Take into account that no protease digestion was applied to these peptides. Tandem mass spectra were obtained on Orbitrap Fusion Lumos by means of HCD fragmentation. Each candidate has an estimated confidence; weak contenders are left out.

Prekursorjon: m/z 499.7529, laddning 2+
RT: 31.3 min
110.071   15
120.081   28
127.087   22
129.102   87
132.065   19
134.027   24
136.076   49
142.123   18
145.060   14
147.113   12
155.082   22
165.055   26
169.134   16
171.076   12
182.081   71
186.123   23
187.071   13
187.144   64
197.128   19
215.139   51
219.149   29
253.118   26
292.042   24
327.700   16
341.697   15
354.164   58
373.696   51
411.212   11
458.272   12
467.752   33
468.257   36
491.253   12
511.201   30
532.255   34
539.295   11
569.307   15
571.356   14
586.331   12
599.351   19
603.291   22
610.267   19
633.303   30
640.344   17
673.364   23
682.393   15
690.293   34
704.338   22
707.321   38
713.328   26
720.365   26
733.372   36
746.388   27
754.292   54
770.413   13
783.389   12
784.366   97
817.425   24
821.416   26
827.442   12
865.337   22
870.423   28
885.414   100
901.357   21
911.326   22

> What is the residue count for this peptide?
Peptide length = 9 residues.

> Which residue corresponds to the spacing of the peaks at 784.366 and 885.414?
A gap of 101.048 fits threonine (T), residue mass 101.048.

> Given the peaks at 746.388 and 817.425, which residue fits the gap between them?
Measured gap 71.037 versus residue mass 71.037: a match to alanine (A).

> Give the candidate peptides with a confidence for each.
ITAKGQM[Oxidation]AY
Est. probability: 0.99

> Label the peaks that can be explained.
  182.081 y1
  253.118 y2
  713.328 y6
  784.366 y7
  885.414 y8
  215.139 b2
  599.351 b6
  746.388 b7
  373.696 b7++
  817.425 b8
  720.365 y7-CH4SO
  821.416 y8-CH4SO
  197.128 b2-H2O
  187.144 a2
  571.356 a6
  467.752 precursor-CH4SO++
  136.076 immonium Y
  468.257 precursor-CH4SO++ isotope